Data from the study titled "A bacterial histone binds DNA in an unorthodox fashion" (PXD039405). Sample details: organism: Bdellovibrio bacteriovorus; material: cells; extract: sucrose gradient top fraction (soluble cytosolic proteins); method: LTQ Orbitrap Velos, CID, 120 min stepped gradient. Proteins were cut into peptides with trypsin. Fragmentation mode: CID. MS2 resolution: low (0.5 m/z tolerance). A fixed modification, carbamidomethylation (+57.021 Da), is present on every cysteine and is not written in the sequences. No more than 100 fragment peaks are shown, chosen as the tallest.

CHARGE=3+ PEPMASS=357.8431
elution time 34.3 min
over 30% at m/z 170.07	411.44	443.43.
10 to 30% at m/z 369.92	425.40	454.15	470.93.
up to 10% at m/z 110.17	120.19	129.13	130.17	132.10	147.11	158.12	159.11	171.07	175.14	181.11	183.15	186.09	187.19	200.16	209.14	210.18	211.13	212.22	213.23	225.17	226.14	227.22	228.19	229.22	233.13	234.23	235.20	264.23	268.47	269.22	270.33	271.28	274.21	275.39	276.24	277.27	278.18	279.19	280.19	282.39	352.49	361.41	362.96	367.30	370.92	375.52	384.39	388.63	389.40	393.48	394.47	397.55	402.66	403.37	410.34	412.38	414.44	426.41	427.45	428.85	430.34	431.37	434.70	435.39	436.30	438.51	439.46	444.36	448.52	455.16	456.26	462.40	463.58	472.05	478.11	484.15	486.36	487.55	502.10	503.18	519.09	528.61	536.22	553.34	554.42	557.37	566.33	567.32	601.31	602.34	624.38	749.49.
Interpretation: WM(+15.99)NAQHLR
Chance of being right: 99%
Next best: none in contention
Mods: oxidation on M2
Molecular formula: C46H70N16O12S
Calculated mass: 1070.5080 Da
Matched intensity: 32%
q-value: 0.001
Order not fixed by the main ion series: H6-L7
Annotation: y1 = 175.14 | y3 = 425.40 | y4 = 553.34 | y5 = 624.38 | y6++ = 369.92 | y7++ = 443.43 | y7-NH3++ or y7-H2O++ = 434.70 | imm(H) = 110.17 | y3 M+1 = 426.41 | y4 M+1 = 554.42